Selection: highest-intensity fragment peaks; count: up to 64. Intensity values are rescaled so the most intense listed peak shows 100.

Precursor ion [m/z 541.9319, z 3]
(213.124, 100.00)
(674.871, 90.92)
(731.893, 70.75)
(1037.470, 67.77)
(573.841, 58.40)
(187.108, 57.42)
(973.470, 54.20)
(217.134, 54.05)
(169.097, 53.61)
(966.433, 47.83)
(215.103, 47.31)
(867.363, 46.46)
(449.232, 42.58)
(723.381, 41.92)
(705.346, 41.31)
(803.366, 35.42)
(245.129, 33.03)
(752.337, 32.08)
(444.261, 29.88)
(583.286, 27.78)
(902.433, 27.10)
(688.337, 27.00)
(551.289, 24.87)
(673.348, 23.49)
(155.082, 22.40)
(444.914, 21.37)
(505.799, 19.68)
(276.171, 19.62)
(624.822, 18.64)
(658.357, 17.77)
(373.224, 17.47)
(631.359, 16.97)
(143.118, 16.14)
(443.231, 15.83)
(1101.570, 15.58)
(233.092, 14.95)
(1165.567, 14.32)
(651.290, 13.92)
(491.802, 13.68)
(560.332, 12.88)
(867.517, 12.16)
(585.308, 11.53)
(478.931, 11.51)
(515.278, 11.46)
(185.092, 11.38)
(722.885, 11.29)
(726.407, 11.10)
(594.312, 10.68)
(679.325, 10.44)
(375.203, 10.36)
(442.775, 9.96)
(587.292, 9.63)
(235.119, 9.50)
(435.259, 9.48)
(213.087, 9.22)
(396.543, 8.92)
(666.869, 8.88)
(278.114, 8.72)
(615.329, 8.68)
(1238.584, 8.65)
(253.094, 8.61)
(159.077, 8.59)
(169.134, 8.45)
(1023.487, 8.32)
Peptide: VDPFKAVDTNRASM[Oxidation]G - 0.99
Molecular formula: C68H110N20O24S
Theoretical neutral mass: 1622.7723 Da
Mass error: +1.0 ppm
Matched intensity: 42%
Cleavages seen: 7 of 14
Protein match: Plexin domain-containing protein 2 (Plxdc2, Q9DC11)
Location: 69-83
Residues the ladder does not order: V1-D2, P3-F4, N10-G15
Peak annotations: y6 651.290, y7 752.337, y8 867.363, y9 966.433, y10 1037.470, y11 1165.567, y11 2+ 583.286, y13 2+ 705.346, b2 215.103, b6 658.357, y2-CH4SO 159.077, y6-CH4SO 587.292, y7-CH4SO 688.337, y8-CH4SO 803.366, y9-CH4SO 902.433, y10-CH4SO 973.470, y11-CH4SO 1101.570, y11-CH4SO 2+ 551.289, y13-CH4SO 2+ 673.348, a2 187.108, int(PFK) 373.224, int(PFKA) 444.261

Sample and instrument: Measurement was carried out with no protease digestion. The instrument was Q Exactive.